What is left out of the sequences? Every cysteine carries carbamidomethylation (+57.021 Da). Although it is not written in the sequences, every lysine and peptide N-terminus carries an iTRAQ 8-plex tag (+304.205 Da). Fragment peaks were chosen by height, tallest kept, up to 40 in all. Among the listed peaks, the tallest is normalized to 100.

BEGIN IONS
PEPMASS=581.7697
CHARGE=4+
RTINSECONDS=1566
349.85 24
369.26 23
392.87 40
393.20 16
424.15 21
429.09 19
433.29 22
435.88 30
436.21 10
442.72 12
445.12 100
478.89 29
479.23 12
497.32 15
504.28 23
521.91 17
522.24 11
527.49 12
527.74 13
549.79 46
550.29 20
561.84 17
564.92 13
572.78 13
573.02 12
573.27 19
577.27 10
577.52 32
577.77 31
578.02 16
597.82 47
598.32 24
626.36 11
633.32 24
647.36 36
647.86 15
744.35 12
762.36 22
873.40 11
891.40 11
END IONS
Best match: unidentified

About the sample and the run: Sample from Rattus rattus. The protease used was trypsin. Instrument and fragmentation method: LTQ Orbitrap Velos, HCD. The fragment scans are low resolution (about ±0.5 m/z).